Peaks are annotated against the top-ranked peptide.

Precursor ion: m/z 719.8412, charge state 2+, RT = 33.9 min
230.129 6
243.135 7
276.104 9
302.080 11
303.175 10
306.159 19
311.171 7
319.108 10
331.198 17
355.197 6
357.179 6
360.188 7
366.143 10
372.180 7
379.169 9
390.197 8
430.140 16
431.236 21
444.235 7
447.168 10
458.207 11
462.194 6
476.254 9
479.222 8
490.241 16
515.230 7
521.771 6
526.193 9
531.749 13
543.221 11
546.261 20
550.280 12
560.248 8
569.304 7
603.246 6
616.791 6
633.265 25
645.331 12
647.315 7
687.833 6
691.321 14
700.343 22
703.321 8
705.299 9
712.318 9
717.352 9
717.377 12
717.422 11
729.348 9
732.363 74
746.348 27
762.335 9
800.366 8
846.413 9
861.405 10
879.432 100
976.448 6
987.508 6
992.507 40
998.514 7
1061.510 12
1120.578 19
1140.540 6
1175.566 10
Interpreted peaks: 303.18 y2 +QR, 431.24 y3 +Q, 546.26 y4 +D, 645.33 y5 +V, 732.36 y6 +S, 879.43 y7 +F, 992.51 y8 +L, 1120.58 y9 +Q, 691.32 y11(2+) +NM(ox), 319.11 b3 +GNM(ox), 447.17 b4 +Q, 560.25 b5 +L, 861.41 y7-18, 302.08 b3-17, 430.14 b4-17, 543.22 b5-17, 476.25 internal QLFS
First choice: GNM(ox)QLFSVDQQR (firm, 99%)
Error: +0.5 ppm | Intensity explained: 46% | Bonds covered: 9 of 11 | Neutral mass: 1437.668 Da | Stretches of unproven order: N2-M3, Q11-R12

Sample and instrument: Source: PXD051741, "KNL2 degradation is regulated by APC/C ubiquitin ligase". The biological source of the sample is Arabidopsis thaliana. Recorded for this sample: extract: IgG bead affinity purification, in-gel tryptic digest. Proteins were cut into peptides with trypsin. Run on maXis.